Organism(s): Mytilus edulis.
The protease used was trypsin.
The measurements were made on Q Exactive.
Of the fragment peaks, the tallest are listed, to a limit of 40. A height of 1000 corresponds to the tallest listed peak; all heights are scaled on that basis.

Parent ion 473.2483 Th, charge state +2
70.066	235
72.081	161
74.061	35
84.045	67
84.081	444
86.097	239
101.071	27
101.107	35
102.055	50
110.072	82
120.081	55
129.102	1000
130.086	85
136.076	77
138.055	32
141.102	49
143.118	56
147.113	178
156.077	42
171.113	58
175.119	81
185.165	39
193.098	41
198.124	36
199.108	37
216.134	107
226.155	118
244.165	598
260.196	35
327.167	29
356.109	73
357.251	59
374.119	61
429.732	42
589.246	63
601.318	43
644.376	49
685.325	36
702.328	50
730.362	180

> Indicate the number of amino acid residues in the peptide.
It contains 8 residues.

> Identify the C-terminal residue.
K, that is, lysine.

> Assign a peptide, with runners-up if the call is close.
SKDEEPLK
Probability: 95%
Close rivals: SKEDEPLK - 5%

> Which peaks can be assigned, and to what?
129.10,y1-H2O
84.08,imm K-NH3
86.10,imm L/I
70.07,imm P
730.36,y6
147.11,y1
216.13,b2
130.09,y1-NH3
356.11,DEE-H2O internal
84.05,imm E-H2O
589.25,b5
374.12,DEE internal
357.25,y3
102.06,imm E
429.73,y7²⁺
199.11,b2-NH3
198.12,b2-H2O
101.11,imm K
260.20,y2

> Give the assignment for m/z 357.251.
The identity of the m/z 357.251 peak is y3: the last 3 residues (PLK), charge 1+.

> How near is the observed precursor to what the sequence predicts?
A theoretical m/z of 473.2480 puts the error at +0.6 ppm.

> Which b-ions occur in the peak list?
b2 and b5.